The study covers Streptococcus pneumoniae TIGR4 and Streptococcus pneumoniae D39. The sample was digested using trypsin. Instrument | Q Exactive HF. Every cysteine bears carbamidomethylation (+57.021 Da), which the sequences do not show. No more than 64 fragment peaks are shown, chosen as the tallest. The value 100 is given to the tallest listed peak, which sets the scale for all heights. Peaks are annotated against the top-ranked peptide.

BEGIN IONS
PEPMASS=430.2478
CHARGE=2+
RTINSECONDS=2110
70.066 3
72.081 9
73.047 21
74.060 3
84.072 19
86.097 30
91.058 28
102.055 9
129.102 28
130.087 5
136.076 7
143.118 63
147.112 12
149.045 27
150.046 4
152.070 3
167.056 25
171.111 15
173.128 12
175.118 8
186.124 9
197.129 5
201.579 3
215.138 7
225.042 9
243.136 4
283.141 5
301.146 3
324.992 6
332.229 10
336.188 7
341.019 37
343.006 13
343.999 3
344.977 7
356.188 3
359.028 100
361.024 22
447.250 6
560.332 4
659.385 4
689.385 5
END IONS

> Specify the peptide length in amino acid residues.
8 amino acid residues.

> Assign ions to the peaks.
  147.112 y1 +K
  332.229 y3 +GK
  447.250 y4 +D
  560.332 y5 +I
  689.385 y6 +E
  171.111 b2 +GL
  129.102 y1-H2O
  130.087 y1-NH3
  336.188 y6-H2O++
  143.118 a2
  301.146 internal DGK
  86.097 L/I immonium
  102.055 E immonium

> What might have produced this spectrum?
GLEIDGKK (99%)